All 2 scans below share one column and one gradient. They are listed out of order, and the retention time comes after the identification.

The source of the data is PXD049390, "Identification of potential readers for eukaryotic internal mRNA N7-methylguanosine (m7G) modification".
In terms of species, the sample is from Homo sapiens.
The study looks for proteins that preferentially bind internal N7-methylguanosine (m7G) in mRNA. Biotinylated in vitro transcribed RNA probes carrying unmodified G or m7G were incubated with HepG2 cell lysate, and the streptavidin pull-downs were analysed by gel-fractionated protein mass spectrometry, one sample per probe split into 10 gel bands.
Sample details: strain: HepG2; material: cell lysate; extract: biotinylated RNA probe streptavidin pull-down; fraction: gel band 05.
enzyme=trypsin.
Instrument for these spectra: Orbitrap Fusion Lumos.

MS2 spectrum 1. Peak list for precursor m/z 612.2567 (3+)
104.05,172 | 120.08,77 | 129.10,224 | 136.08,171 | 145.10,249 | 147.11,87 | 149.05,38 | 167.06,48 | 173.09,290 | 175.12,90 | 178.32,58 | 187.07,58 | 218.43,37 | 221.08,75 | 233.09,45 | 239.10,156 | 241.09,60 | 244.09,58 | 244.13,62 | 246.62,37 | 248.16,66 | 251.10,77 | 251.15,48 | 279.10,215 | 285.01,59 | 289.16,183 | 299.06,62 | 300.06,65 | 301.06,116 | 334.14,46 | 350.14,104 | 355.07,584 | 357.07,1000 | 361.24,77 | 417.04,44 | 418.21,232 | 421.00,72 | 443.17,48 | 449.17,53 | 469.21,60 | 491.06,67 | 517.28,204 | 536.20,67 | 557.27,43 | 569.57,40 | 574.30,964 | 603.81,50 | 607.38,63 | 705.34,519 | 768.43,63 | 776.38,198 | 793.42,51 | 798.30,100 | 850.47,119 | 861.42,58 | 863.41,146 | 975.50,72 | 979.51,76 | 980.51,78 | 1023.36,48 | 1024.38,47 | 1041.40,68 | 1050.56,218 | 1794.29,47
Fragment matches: y1 at 175.12 | y2 at 289.16 | y3 at 418.21 | y4 at 517.28 | y5 at 574.30 | y6 at 705.34 | y7 at 776.38 | y8 at 863.41 | b2 at 279.10 | b3 at 350.14 | b7 at 798.30 | y5-NH3 at 557.27 | a2 at 251.10 | internal-DA at 187.07 | internal-EN at 244.09 | internal-DAF at 334.14 | internal-FGED at 449.17 | immonium M at 104.05 | immonium F at 120.08 | immonium Y at 136.08
Likeliest peptide: YDAFGEDSSSAMGVENR
Match confidence: 99%
Alternative assignments: none in contention
RT (min): 20.5

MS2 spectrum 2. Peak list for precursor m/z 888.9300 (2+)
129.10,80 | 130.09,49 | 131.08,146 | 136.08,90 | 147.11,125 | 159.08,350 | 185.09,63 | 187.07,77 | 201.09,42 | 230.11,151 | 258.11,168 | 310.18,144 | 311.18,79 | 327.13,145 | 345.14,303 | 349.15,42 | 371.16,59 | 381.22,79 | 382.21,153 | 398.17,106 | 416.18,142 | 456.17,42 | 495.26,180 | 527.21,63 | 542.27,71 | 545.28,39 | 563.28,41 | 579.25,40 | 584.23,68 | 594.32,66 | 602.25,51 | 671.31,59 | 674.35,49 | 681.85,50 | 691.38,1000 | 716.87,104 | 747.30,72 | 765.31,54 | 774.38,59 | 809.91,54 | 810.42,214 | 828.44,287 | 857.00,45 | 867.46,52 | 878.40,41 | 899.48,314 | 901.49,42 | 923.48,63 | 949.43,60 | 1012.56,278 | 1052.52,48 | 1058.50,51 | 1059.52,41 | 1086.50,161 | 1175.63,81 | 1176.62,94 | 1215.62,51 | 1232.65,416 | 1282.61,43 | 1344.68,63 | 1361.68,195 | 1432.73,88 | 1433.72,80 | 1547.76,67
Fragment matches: y1 at 147.11 | y2 at 310.18 | y3 at 381.22 | y4 at 495.26 | y5 at 594.32 | y6 at 691.38 | y7 at 828.44 | y8 at 899.48 | y9 at 1012.56 | y10 at 1175.63 | y11 at 1232.65 | y12 at 1361.68 | y13 at 1432.73 | y13++ at 716.87 | y14 at 1547.76 | y14++ at 774.38 | b2 at 159.08 | b3 at 230.11 | b4 at 345.14 | b5 at 416.18 | b7 at 602.25 | b8 at 765.31 | b9 at 878.40 | b10 at 949.43 | b11 at 1086.50 | b13 at 1282.61 | y1-H2O at 129.10 | y1-NH3 at 130.09 | y6-NH3 at 674.35 | y11-NH3 at 1215.62 | y12-NH3 at 1344.68 | b4-H2O at 327.13 | b5-H2O at 398.17 | b6-H2O at 527.21 | b7-H2O at 584.23 | b8-H2O at 747.30 | a2 at 131.08 | a11 at 1058.50 | internal-AD at 187.07 | internal-AE at 201.09 | internal-AAD at 258.11 | internal-NAY at 349.15 | internal-PVNA at 382.21 | immonium Y at 136.08 | y10 iso1 at 1176.62
Likeliest peptide: SAADAEGYLAHPVNAYK
Match confidence: 99%
Alternative assignments: none in contention
RT (min): 19.4